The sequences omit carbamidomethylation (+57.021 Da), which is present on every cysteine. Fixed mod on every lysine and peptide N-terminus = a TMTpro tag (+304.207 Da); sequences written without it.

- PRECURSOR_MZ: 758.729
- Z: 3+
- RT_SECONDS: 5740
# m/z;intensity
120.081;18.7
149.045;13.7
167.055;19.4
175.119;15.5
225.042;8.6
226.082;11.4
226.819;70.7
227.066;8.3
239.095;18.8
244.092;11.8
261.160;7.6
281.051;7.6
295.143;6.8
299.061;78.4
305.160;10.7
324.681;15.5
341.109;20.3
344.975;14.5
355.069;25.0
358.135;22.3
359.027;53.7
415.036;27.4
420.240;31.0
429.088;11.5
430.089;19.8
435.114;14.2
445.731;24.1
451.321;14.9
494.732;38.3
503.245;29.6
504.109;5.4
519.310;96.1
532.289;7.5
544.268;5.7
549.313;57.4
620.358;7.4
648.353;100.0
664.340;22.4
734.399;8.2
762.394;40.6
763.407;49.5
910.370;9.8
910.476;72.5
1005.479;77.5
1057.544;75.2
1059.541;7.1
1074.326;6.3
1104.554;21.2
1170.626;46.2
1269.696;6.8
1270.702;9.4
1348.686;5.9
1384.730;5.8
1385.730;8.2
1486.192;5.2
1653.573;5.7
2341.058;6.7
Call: DVENQDVLFFVDNIFR
Probability correct: 0.99
Calculated monoisotopic mass: 2273.1653 Da
Intensity explained: 59%
Precursor neutral mass: 2273.165 Da
Assigned peaks: 175.12 = y1+, 549.31 = y4+, 664.34 = y5+, 763.41 = y6+, 910.48 = y7+, 1057.54 = y8+, 1170.63 = y9+, 1269.70 = y10+, 1384.73 = y11+, 420.24 = b1+, 519.31 = b2+, 648.35 = b3+, 762.39 = b4+, 1005.48 = b6+, 1104.55 = b7+, 305.16 = y2-NH3+, 532.29 = y4-NH3+, 620.36 = a3+, 734.40 = a4+, 226.08 = internal EN-H2O, 244.09 = internal EN, 261.16 = internal LF, 295.14 = internal FF, 358.14 = internal NQD, 120.08 = imm F, 1270.70 = y10+ isotope, 1385.73 = y11+ isotope

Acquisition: The sample was taken from Bdellovibrio bacteriovorus HD100. Conditions of this sample: strain: HD100 and K-12 MG1655; material: cell pellet; genotype: wild type; medium: Ca/HEPES buffer. The enzyme used for digestion was trypsin. Analysis was carried out on Orbitrap Fusion Lumos.